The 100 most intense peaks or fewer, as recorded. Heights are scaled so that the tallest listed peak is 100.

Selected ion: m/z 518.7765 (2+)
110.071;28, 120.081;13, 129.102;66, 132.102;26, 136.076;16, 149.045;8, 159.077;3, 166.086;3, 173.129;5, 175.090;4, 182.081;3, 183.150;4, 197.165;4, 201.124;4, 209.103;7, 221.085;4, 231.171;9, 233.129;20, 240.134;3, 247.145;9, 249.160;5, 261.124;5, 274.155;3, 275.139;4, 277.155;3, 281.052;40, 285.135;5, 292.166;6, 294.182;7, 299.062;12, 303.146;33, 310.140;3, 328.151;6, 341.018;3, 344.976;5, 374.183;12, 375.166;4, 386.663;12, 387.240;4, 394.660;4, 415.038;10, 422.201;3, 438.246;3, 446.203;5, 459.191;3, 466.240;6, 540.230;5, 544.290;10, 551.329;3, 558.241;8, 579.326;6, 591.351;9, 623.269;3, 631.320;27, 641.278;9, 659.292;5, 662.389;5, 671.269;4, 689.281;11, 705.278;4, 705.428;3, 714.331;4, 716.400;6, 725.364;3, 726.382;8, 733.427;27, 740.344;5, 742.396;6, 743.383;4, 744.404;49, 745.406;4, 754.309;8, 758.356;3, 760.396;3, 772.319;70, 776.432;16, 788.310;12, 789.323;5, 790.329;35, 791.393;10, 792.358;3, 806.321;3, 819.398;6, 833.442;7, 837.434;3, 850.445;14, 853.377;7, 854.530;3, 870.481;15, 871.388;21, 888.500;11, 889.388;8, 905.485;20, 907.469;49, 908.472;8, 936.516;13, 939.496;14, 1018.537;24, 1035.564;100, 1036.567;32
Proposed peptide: PYNAPTVKF, 90%
Chemical formula: C50H73N11O13
Calculated mass: 1035.5389 Da
Error: -0.5 ppm
Explained intensity: 10%
Backbone bonds with an ion: 6 of 8
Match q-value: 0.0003
Protein's organism: Homo sapiens
Measured neutral mass: 1035.538 Da
Residues whose order the peaks leave open: P5-V7
Fragment matches:
233.129 → a2
776.432 → y7
136.076 → imm(Y)
939.496 → y8
120.081 → imm(F)
591.351 → y5
294.182 → y2
662.389 → y6
446.203 → b4
261.124 → b2
375.166 → b3
725.364 → b7-H2O
277.155 → y2-NH3
166.086 → y1
Another precursor seems to contribute: KYLSGIAHF [z=2] - b2 292.166, y2 303.146, y3 374.183, y5 544.290, y6 631.320, b7 733.427, y7 744.404, b8 870.481, y8 907.469

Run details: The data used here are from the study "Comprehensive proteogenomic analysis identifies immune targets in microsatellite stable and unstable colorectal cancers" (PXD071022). The sample was taken from Homo sapiens. Conditions of this sample: material: primary tumor tissue (large intestine); clinical group: colorectal adenocarcinoma; extract: HLA class I peptides (W6/32 immunoprecipitation). A protease was not used on the sample before the peptides were measured. Source instrument: Orbitrap Ascend.